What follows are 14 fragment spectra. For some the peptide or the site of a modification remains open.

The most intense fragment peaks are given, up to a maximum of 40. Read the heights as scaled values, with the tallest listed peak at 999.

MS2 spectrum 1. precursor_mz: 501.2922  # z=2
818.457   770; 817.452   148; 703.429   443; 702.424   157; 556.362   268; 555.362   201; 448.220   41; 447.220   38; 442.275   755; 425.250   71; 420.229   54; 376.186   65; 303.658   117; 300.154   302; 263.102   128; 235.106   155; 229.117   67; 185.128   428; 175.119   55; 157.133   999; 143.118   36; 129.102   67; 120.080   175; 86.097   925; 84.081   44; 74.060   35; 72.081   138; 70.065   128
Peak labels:
| m/z | ion |
|---|---|
| 70.065 | Imm-P |
| 86.097 | Imm-L/I |
| 120.080 | Imm-F |
| 157.133 | a2 |
| 175.119 | y1 |
| 185.128 | b2 |
| 229.117 | int. LD |
| 235.106 | int. DF-CO |
| 263.102 | int. DF |
| 300.154 | b3 |
| 376.186 | int. LDF |
| 425.250 | y4-NH3 |
| 442.275 | y4 |
| 447.220 | b4 |
| 555.362 | y5 |
| 702.424 | y6 |
| 817.452 | y7 |
ID: ALDFLPLGR [0.99]
Chemical formula: C47H76N12O12 | Backbone bonds with an ion: 5 of 8 | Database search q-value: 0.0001

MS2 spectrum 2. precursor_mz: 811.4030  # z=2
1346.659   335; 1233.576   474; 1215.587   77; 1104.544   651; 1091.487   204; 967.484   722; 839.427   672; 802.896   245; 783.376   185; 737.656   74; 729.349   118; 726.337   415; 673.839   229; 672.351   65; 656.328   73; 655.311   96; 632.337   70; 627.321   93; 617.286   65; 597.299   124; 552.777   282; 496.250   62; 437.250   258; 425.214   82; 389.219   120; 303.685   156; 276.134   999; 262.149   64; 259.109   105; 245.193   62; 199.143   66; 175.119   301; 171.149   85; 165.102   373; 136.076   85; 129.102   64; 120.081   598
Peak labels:
| m/z | ion |
|---|---|
| 120.081 | Imm-F |
| 136.076 | Imm-Y |
| 175.119 | y1 |
| 259.109 | b2-NH3 |
| 262.149 | y2 |
| 276.134 | b2 |
| 389.219 | b3 |
| 425.214 | y3 |
| 496.250 | y4 |
| 552.777 | y9 2+ |
| 597.299 | y5 |
| 617.286 | y10 2+ |
| 627.321 | a5 |
| 655.311 | b5 |
| 673.839 | y11 2+ |
| 726.337 | y6 |
| 729.349 | y12-NH3 2+ |
| 783.376 | b6 |
| 802.896 | precursor-NH3 2+ |
| 839.427 | y7 |
| 967.484 | y8 |
| 1104.544 | y9 |
| 1215.587 | y10-H2O |
| 1233.576 | y10 |
| 1346.659 | y11 |
ID: FQIEHQIETAYSR [0.99]
Chemical formula: C72H108N20O23 | Backbone bonds with an ion: 11 of 12 | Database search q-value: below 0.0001

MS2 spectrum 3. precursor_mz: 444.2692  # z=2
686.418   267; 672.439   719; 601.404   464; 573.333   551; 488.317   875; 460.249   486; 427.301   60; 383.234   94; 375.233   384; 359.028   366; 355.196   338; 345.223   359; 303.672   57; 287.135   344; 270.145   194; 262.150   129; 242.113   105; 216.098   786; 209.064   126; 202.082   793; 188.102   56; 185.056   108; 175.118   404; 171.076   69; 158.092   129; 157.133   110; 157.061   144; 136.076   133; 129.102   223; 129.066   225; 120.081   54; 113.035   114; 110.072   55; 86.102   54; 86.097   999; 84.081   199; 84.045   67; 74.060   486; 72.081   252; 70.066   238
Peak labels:
| m/z | ion |
|---|---|
| 74.060 | a1 |
| 86.097 | Imm-L/I |
| 158.092 | y1-NH3 |
| 175.118 | y1 |
| 188.102 | a2 |
| 216.098 | b2 |
| 262.150 | y2 |
| 287.135 | b3 |
| 375.233 | y3 |
| 488.317 | y4 |
| 601.404 | y5 |
| 672.439 | y6 |
ID: TNALLLSR [0.99]
Chemical formula: C38H70N12O12 | Backbone bonds with an ion: 6 of 7 | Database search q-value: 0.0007
Probable second peptide in the scan: SNIIDAVR, charge 2, m/z 444.25; its peaks: b2 202.082, y3 345.223, y4 460.249, y5 573.333, y6 686.418

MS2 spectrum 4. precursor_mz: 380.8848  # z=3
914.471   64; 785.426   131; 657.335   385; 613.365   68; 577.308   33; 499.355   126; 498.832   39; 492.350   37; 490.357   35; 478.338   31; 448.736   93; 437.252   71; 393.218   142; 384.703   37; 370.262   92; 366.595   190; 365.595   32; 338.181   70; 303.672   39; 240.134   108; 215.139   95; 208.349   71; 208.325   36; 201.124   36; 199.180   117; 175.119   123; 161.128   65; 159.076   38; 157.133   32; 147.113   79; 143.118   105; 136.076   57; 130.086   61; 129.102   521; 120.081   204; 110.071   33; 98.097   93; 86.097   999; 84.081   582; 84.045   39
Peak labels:
| m/z | ion |
|---|---|
| 84.045 | Imm-E-H2O |
| 84.081 | Imm-K-NH3 |
| 86.097 | Imm-L/I |
| 136.076 | Imm-Y |
| 175.119 | y1 |
| 199.180 | a2 |
| 338.181 | y2 |
| 384.703 | y6-NH3 2+ |
| 393.218 | y6 2+ |
| 437.252 | y3 |
| 448.736 | y7-H2O 2+ |
| 657.335 | y5 |
| 785.426 | y6 |
| 914.471 | y7 |
ID: IIEKGYVYR [0.99]
Chemical formula: C54H85N13O14 | Backbone bonds with an ion: 6 of 8 | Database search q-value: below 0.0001

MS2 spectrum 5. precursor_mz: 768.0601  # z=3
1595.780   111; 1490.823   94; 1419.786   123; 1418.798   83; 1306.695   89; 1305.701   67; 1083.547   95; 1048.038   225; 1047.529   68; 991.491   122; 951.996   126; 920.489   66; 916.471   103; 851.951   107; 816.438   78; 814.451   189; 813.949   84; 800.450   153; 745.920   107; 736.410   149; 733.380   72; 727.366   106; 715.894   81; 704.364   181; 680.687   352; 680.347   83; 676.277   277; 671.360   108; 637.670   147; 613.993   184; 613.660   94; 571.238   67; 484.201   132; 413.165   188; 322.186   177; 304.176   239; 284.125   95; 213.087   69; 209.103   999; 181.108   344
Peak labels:
| m/z | ion |
|---|---|
| 181.108 | a2 |
| 209.103 | b2 |
| 284.125 | int. PDA |
| 304.176 | b3-H2O |
| 322.186 | b3 |
| 413.165 | int. PDAE |
| 484.201 | int. PDAEA |
| 571.238 | int. PDAEAS |
| 676.277 | y7 |
| 736.410 | b14-H2O 2+ |
| 813.949 | b15 2+ |
| 1047.529 | y20 2+ |
ID: HAISTVVPARPVNFHPDAEASS [0.60]; something unlisted [0.40]

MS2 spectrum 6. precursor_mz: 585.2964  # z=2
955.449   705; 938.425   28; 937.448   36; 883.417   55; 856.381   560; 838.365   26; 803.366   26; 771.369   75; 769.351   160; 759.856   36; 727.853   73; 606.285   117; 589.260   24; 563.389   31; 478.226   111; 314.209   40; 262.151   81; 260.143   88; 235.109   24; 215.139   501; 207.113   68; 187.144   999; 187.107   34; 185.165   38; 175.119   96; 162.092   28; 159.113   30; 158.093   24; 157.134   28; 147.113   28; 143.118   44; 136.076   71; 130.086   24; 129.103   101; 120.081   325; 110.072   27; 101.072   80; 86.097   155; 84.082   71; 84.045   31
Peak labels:
| m/z | ion |
|---|---|
| 84.045 | Imm-E-H2O |
| 86.097 | Imm-L/I |
| 101.072 | Imm-Q |
| 136.076 | Imm-Y |
| 158.093 | y1-NH3 |
| 159.113 | int. VS-CO |
| 175.119 | y1 |
| 187.107 | int. VS |
| 187.144 | a2 |
| 215.139 | b2 |
| 262.151 | y2 |
| 314.209 | b3 |
| 478.226 | y4 |
| 589.260 | y5-NH3 |
| 606.285 | y5 |
| 769.351 | y6 |
| 838.365 | y7-H2O |
| 856.381 | y7 |
| 938.425 | y8-NH3 |
| 955.449 | y8 |
ID: TIVSYQSESR [0.99]
Chemical formula: C49H80N14O19 | Backbone bonds with an ion: 7 of 9 | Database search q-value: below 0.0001

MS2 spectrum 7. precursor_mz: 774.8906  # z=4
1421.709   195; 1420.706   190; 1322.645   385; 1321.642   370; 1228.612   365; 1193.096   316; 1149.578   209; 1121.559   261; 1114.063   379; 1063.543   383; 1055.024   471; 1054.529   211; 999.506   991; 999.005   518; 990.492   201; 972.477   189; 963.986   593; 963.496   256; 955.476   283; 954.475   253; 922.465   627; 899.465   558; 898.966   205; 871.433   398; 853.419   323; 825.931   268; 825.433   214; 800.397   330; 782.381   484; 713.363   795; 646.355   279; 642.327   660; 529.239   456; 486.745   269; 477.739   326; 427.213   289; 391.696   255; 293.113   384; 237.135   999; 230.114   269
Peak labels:
| m/z | ion |
|---|---|
| 646.355 | y5 |
| 922.465 | y7 |
| 1121.559 | y9 |
| 1321.642 | y11 |
| 1322.645 | y11 isotope |
| 1420.706 | y12 |
| 1421.709 | y12 isotope |
ID: HLYEIASSTQAEFAKVAEAQFEEQNKK [0.60]; something unlisted [0.40]

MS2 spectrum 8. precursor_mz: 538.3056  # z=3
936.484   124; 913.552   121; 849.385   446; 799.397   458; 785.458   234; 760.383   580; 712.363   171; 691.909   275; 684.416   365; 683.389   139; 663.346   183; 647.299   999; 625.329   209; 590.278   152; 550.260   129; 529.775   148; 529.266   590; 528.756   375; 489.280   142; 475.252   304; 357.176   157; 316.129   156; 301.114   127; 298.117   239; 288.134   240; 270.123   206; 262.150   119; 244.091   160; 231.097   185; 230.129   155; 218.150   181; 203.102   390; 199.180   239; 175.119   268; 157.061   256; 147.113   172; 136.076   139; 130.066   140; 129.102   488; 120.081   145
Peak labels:
| m/z | ion |
|---|---|
| 129.102 | y1-H2O |
| 147.113 | y1 |
| 203.102 | a2 |
| 231.097 | b2 |
| 683.389 | y12-NH3 2+ |
| 684.416 | y6 |
| 691.909 | y12 2+ |
| 785.458 | y7 |
| 913.552 | y8 |
ID: TENELLKTPNLGRK [0.90]
Chemical formula: C69H121N21O23 | Backbone bonds with an ion: 5 of 13 | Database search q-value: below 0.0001

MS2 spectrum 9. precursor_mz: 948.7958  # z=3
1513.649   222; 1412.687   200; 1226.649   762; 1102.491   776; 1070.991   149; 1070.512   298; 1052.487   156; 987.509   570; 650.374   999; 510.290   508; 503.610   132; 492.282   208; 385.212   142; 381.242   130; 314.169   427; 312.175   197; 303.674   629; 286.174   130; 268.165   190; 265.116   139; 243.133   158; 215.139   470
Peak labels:
| m/z | ion |
|---|---|
| 215.139 | a2 |
| 243.133 | b2 |
| 265.116 | int. TY |
| 286.174 | a3 |
| 312.175 | y2 |
| 314.169 | b3 |
| 510.290 | b5-H2O |
| 650.374 | y6 |
| 1102.491 | y20 2+ |
| 1513.649 | y14 |
ID: ELALTLPSETYLADQM[Oxidation]AESDPAAVHR [0.60]; something unlisted [0.40]

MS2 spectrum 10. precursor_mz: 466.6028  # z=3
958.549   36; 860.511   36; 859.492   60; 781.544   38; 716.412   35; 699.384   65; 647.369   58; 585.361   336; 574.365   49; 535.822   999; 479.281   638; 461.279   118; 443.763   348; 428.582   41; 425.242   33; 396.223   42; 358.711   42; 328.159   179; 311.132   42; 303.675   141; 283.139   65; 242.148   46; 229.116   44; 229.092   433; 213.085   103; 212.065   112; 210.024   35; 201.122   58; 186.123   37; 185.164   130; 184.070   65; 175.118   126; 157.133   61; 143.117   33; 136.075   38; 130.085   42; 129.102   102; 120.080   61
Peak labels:
| m/z | ion |
|---|---|
| 175.118 | y1 |
| 201.122 | int. LS |
| 212.065 | b2-NH3 |
| 229.092 | b2 |
| 242.148 | int. LAG |
| 311.132 | b3-NH3 |
| 328.159 | b3 |
| 358.711 | y7 2+ |
| 443.763 | y9 2+ |
| 479.281 | y10 2+ |
| 535.822 | y11 2+ |
| 585.361 | y12 2+ |
| 699.384 | y7-NH3 |
| 716.412 | y7 |
ID: NNVLAGLSAGLRGR [0.90]
Chemical formula: C58H104N22O18 | Backbone bonds with an ion: 6 of 13 | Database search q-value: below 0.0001

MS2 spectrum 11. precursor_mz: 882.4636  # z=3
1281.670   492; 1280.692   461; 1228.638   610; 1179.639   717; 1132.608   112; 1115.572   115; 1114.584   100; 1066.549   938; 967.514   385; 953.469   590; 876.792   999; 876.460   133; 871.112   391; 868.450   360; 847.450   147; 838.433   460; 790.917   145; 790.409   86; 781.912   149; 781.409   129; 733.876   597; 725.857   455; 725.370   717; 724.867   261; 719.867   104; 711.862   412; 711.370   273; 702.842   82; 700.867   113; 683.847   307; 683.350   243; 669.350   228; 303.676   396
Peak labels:
| m/z | ion |
|---|---|
| 683.350 | b12 2+ |
| 683.847 | b12 2+ isotope |
| 700.867 | y12-NH3 2+ |
| 724.867 | b13-H2O 2+ |
| 725.370 | b13-NH3 2+ |
| 733.876 | b13 2+ |
| 781.409 | b14-H2O 2+ |
| 781.912 | b14-NH3 2+ |
| 790.409 | b14 2+ |
| 790.917 | b14 2+ isotope |
| 838.433 | y7 |
| 868.450 | b8 |
| 876.460 | precursor-H2O 3+ |
| 876.792 | precursor-NH3 3+ |
| 953.469 | y8 |
| 967.514 | b9 |
| 1066.549 | y9 |
| 1114.584 | b10 |
| 1179.639 | y10 |
| 1228.638 | b11 |
| 1280.692 | y11 |
ID: VGTRPEVEVFNHTIIDNATTLYR [0.90]
Chemical formula: C117H185N33O37 | Backbone bonds with an ion: 9 of 22 | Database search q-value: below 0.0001

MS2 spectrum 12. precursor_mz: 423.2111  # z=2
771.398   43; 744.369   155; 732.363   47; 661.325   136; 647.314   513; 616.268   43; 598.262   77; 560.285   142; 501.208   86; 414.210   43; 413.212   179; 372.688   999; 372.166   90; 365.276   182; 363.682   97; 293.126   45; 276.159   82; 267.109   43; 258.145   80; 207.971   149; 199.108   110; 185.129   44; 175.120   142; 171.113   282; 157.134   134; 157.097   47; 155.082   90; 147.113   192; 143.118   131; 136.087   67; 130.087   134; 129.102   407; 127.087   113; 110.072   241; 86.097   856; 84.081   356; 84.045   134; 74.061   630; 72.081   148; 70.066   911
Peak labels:
| m/z | ion |
|---|---|
| 70.066 | Imm-P |
| 74.061 | a1 |
| 84.045 | Imm-E-H2O |
| 84.081 | Imm-K-NH3 |
| 110.072 | Imm-H |
| 129.102 | y1-H2O |
| 130.087 | y1-NH3 |
| 147.113 | y1 |
| 171.113 | a2 |
| 199.108 | b2 |
| 258.145 | a3 |
| 267.109 | int. HE |
| 276.159 | y2 |
| 363.682 | y6-H2O 2+ |
| 372.166 | int. SFH |
| 372.688 | y6 2+ |
| 413.212 | y3 |
| 414.210 | precursor-H2O 2+ |
| 501.208 | int. SFHE |
| 560.285 | y4 |
| 598.262 | int. PSFHE |
| 647.314 | y5 |
| 744.369 | y6 |
ID: TPSFHEK [0.99]
Chemical formula: C38H56N10O12 | Backbone bonds with an ion: 6 of 6 | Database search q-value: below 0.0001

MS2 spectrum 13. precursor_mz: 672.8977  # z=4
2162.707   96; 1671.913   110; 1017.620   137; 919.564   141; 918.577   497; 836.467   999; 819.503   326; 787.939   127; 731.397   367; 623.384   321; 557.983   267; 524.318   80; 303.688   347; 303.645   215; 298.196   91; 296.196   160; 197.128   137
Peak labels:
| m/z | ion |
|---|---|
| 197.128 | int. PV |
| 296.196 | b3-NH3 |
| 303.688 | b6-NH3 2+ |
| 524.318 | b5 |
| 557.983 | y16 3+ |
| 623.384 | b6 |
| 731.397 | y14 2+ |
| 787.939 | y15 2+ |
| 819.503 | b8 |
| 836.467 | y16 2+ |
| 918.577 | b9 |
| 1671.913 | y16 |
ID: LKANPVPVVVPIGAEEGFKGVVDLIK [0.90]
Chemical formula: C126H210N30O34 | Backbone bonds with an ion: 7 of 25 | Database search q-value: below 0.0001

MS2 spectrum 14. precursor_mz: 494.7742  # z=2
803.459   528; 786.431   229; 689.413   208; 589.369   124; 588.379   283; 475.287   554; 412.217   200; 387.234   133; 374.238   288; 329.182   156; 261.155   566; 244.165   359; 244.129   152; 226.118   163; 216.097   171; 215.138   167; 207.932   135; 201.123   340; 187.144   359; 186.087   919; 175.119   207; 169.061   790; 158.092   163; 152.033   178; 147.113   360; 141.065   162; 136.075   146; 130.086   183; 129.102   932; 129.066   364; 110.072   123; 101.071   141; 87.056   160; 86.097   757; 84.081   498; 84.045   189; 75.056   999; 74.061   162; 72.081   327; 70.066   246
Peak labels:
| m/z | ion |
|---|---|
| 74.061 | Imm-T |
| 84.045 | Imm-Q-NH3 |
| 84.081 | Imm-K-NH3 |
| 86.097 | Imm-L/I |
| 87.056 | Imm-N |
| 101.071 | Imm-Q |
| 129.102 | y1-H2O |
| 130.086 | y1-NH3 |
| 147.113 | y1 |
| 158.092 | a2 |
| 169.061 | b2-NH3 |
| 186.087 | b2 |
| 187.144 | int. TL-CO |
| 215.138 | int. TL |
| 216.097 | int. NT |
| 244.129 | y2-NH3 |
| 261.155 | y2 |
| 329.182 | int. NTL |
| 374.238 | y3 |
| 475.287 | y4 |
| 689.413 | y6 |
| 786.431 | y7-NH3 |
| 803.459 | y7 |
ID: GQNTLTLNK [0.99]
Chemical formula: C41H73N13O15 | Backbone bonds with an ion: 6 of 8 | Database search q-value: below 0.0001

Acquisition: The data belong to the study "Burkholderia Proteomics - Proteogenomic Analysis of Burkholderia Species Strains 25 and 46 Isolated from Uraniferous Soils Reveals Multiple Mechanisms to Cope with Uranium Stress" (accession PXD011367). Sample organism: Burkholderia sp. H5.7(2011). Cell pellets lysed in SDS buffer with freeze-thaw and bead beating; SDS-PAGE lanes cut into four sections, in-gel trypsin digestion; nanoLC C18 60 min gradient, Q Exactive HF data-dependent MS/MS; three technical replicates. Sample conditions: strain: SRS-46; genome: SAMN08567954; material: cells; treatment: uranyl nitrate; dose: 1000 µM uranium; time: 1 day; medium: 4 M medium with 0.04% yeast extract. Digestion protease: trypsin.